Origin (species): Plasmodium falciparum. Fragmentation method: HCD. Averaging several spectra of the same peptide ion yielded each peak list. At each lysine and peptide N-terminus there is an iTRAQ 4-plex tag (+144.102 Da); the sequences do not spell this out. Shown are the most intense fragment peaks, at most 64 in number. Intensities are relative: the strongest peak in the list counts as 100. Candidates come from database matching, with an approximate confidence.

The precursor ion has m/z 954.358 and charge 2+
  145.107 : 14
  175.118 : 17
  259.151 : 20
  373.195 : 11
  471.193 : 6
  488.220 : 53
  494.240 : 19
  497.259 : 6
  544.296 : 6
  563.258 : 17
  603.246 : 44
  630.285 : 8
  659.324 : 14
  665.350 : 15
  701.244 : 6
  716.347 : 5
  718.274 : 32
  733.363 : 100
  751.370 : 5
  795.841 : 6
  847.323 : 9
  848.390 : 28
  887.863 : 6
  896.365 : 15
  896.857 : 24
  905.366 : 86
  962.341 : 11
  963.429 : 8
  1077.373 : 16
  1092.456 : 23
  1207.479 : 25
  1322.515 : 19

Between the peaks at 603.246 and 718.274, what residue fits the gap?
The gap comes to 115.028. The residue that fits is aspartate (D), residue mass 115.027.

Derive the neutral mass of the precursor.
The neutral mass is 1906.701 Da, from (m/z − 1.00728) × 2.

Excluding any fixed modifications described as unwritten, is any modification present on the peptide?
Yes, it bears phosphorylation on S11.

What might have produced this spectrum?
NNDDDEDDGIS(ph)STMR (prob. 90%); NNDDDEDDGISS(ph)TMR (prob. 5%)
The peaks do not settle the modification site.

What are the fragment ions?
145.107 is intact tag | 175.118 is y1 | 259.151 is b1 | 373.195 is b2 | 471.193 is b3-17 | 488.220 is b3 | 494.240 is y4 | 563.258 is y5-98 | 603.246 is b4 | 701.244 is b5-17 | 718.274 is b5 | 733.363 is y7-98 | 847.323 is b6 | 848.390 is y8-98 | 905.366 is precursor-98^2 | 962.341 is b7 | 963.429 is y9-98 | 1077.373 is b8 | 1092.456 is y10-98 | 1207.479 is y11-98 | 1322.515 is y12-98